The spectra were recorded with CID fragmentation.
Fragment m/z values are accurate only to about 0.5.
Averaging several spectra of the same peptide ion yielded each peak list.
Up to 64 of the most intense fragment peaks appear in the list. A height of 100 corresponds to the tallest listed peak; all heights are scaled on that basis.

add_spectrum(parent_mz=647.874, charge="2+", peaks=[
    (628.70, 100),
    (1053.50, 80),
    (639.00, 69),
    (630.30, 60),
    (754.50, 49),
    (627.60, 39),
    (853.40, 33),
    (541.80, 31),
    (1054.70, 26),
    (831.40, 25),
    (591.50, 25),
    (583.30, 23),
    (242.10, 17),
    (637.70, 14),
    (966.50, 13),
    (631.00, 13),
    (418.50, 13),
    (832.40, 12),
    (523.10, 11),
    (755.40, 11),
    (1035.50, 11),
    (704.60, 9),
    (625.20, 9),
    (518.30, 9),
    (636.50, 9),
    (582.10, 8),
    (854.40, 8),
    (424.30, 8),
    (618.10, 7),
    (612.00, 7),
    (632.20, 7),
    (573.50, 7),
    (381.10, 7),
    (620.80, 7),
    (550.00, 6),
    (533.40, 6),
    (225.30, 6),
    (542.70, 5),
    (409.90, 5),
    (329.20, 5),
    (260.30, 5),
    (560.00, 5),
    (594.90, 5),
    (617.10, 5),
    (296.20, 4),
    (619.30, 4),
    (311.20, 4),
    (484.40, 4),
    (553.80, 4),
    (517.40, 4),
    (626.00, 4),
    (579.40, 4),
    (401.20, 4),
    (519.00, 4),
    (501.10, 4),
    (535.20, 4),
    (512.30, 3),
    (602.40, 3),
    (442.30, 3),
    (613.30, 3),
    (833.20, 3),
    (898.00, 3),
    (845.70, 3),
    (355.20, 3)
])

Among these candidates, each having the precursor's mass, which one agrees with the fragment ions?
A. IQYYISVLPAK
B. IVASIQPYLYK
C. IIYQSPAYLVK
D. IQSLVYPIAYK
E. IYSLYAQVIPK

Answer D: IQSLVYPIAYK. Matched b and y ions: 3 for A, 4 for B, 3 for C, 12 for D and 2 for E.

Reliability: confident, 99%
What each peak is: [(225.30, "b2-17"), (242.10, "b2"), (296.20, "y5(2+)"), (311.20, "b3-18"), (329.20, "b3"), (381.10, "y3"), (424.30, "b4-18"), (442.30, "b4"), (518.30, "y9-18(2+)"), (591.50, "y5 or y10(2+)"), (639.00, "parent-18(2+)"), (704.60, "b6"), (754.50, "y6"), (755.40, "y6+i"), (853.40, "y7"), (854.40, "y7+i"), (966.50, "y8"), (1035.50, "y9-18"), (1053.50, "y9"), (1054.70, "y9+i")]